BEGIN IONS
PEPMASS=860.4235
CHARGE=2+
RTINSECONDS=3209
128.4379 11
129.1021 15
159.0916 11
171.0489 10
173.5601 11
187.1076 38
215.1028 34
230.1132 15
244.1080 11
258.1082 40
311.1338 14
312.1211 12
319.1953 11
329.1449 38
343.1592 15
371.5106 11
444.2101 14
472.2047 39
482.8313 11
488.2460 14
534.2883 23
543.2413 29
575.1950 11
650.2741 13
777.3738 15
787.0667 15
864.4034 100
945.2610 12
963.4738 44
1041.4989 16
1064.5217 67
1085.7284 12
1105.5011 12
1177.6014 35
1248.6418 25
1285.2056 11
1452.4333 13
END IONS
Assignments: 319.1953 (y(3) +TAK); 534.2883 (y(5) +SQ); 777.3738 (y(7) +NE); 864.4034 (y(8) +S); 963.4738 (y(9) +V); 1064.5217 (y(10) +T); 1177.6014 (y(11) +L); 1248.6418 (y(12) +A); 215.1028 (b(2) +DV); 343.1592 (b(3) +Q); 472.2047 (b(4) +E); 543.2413 (b(5) +A); 129.1021 (y(1)-H2O); 187.1076 (a(2)); 444.2101 (a(4)); 230.1132 (QT internal); 258.1082 (QE internal); 311.1338 (QEA-H2O internal); 329.1449 (QEA internal)
Candidates, best first:
  DVQEALTVSNESQTAK (prob. 99%)
Monoisotopic mass: 1718.8323 Da
Share of listed intensity explained: 74%
Cleavages seen: 10 of 15
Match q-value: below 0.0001
Residues the ladder does not order: D1-V2, N10-E11, S12-Q13, T14-K16

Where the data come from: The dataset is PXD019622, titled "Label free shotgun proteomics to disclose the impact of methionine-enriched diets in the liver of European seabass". The origin of the sample is Dicentrarchus labrax. Conditions of this sample: material: liver; time: 85 days of feeding. Digestion of the proteins employed trypsin. Spectrometer: Q Exactive.